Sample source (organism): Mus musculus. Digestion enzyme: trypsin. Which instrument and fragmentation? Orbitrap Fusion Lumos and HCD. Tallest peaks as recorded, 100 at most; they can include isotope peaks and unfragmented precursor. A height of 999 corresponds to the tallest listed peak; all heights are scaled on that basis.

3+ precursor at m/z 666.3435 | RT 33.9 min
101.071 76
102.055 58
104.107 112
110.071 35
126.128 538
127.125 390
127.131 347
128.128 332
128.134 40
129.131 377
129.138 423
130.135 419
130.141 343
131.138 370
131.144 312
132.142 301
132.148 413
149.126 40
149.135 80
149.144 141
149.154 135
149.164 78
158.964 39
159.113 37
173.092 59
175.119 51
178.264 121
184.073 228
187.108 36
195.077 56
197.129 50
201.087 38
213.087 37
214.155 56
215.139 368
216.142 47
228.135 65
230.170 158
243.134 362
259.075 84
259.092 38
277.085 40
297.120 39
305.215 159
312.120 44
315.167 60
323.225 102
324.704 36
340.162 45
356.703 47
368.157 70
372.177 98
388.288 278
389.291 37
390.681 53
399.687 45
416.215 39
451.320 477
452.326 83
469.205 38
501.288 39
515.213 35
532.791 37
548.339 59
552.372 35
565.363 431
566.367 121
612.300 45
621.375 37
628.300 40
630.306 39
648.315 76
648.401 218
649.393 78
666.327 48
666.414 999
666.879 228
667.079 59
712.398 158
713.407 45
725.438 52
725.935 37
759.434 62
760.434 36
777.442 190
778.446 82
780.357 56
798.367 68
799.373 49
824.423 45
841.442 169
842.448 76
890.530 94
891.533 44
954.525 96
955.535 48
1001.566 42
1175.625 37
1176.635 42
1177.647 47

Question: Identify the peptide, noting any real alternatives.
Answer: LEEAGGATSVQIEM(+15.99)NK(+304.21)
How sure: 99%

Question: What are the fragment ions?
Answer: 451.320 -> y1, 565.363 -> y2, 712.398 -> y3, 356.703 -> y3²⁺, 841.442 -> y4, 954.525 -> y5, 243.134 -> b2, 372.177 -> b3, 628.300 -> b7, 548.339 -> y2-NH3, 648.401 -> y3-CH4SO, 324.704 -> y3-CH4SO²⁺, 777.442 -> y4-CH4SO, 824.423 -> y4-NH3, 890.530 -> y5-CH4SO, 532.791 -> y6-H2O²⁺, 798.367 -> b9-H2O, 215.139 -> a2, 315.167 -> int(SVQ), 416.215 -> int(TSVQ), 101.071 -> Q immonium, 102.055 -> E immonium, 305.215 -> tag ion, 126.128 -> reporter ion, 127.125 -> reporter ion, 127.131 -> reporter ion, 128.128 -> reporter ion, 128.134 -> reporter ion, 129.131 -> reporter ion, 129.138 -> reporter ion, 130.135 -> reporter ion, 130.141 -> reporter ion, 131.138 -> reporter ion, 131.144 -> reporter ion, 132.142 -> reporter ion, 132.148 -> reporter ion, 216.142 -> a2 iso1, 452.326 -> y1 iso1, 566.367 -> y2 iso1, 713.407 -> y3 iso1, 778.446 -> y4-CH4SO iso1, 799.373 -> b9-H2O iso1, 842.448 -> y4 iso1, 891.533 -> y5-CH4SO iso1, 955.535 -> y5 iso1